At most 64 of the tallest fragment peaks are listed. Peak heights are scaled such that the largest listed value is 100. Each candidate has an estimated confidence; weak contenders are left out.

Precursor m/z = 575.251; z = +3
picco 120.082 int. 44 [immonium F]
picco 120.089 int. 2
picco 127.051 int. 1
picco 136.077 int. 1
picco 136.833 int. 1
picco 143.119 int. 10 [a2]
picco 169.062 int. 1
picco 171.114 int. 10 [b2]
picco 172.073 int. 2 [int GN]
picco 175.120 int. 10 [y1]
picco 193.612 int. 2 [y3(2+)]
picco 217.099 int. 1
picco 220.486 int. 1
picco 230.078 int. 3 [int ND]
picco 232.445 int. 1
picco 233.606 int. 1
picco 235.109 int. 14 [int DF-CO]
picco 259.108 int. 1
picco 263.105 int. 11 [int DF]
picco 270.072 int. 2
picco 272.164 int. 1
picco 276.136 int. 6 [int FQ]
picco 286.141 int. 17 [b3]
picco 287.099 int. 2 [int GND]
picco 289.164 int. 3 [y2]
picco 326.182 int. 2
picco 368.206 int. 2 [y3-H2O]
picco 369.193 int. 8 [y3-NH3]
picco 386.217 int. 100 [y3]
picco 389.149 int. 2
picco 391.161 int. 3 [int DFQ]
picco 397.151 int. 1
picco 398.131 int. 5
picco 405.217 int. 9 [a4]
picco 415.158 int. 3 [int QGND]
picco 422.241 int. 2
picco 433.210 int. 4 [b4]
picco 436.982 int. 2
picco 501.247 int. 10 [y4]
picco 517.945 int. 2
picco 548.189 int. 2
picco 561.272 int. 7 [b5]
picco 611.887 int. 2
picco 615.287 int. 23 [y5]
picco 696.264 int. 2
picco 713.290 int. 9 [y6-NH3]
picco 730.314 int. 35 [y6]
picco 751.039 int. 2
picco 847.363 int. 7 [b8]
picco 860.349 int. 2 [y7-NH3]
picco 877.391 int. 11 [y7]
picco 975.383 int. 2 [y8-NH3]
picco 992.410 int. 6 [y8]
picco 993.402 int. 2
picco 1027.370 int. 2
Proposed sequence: VADFQGNDFDNDPNR
Estimated confidence: firm, 99%
PTMs: none; Share of listed intensity explained: 90%; Cleavages seen: 12 of 14; Protein: Protein SSX5 (SSX5, O60225); Neutral mass: 1722.731 Da; Residues the ladder does not order: V1-A2, G6-N7

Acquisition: Organism: Homo sapiens. The peptides result from digestion with trypsin. Dissociation method: HCD.